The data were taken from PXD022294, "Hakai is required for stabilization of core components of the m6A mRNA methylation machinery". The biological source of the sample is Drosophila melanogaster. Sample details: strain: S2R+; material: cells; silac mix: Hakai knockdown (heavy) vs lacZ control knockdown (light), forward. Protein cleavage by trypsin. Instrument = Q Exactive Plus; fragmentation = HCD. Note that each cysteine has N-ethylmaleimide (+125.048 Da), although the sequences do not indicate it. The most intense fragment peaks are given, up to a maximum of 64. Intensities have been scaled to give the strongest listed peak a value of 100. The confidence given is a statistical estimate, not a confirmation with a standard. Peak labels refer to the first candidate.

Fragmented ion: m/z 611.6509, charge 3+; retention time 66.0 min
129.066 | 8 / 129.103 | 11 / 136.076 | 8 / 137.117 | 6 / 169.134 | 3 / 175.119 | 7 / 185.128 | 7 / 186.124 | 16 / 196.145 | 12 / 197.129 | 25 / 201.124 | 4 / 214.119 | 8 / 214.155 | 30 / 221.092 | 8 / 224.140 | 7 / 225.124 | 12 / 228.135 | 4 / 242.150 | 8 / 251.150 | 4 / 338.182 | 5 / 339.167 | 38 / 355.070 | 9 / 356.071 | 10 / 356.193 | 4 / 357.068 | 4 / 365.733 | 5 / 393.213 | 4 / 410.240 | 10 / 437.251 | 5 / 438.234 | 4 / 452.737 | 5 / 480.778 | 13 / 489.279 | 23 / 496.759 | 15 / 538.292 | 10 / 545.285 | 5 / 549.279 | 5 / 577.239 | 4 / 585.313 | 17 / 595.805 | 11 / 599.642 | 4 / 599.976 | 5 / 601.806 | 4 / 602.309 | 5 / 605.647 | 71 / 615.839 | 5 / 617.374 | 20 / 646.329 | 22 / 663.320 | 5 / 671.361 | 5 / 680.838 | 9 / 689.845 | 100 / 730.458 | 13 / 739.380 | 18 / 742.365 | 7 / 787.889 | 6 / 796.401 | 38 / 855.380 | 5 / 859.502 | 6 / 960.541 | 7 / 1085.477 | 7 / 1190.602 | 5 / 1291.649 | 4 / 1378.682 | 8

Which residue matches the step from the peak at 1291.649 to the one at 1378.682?
The gap comes to 87.033. The residue that fits is serine (S), residue mass 87.032.

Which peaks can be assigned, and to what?
y1 +R: 175.119
y4 +SNL: 489.279
y5 +K: 617.374
y6 +I: 730.458
y6++: 365.733
y7 +E: 859.502
y8 +T: 960.541
y8++: 480.778
y9++ +D: 538.292
y10 +D: 1190.602
y10++: 595.805
y11 +T: 1291.649
y11++: 646.329
y12 +S: 1378.682
y12++: 689.845
y13++ +V: 739.380
y14++ +N: 796.401
b2 +QI: 242.150
b3 +N: 356.193
y12-H2O++: 680.838
y14-NH3++: 787.889
b2-H2O: 224.140
b2-NH3: 225.124
b3-H2O: 338.182
b3-NH3: 339.167
b4-H2O: 437.251
b4-NH3: 438.234
b8-H2O: 855.380
b10-H2O: 1085.477
a2: 214.155
precursor-H2O+++: 605.647
int NV-CO: 186.124
int NV: 214.119
int IN: 228.135

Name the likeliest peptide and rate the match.
QINVSTDDTEIKSNLR
Match confidence: 99%
Not ruled out: none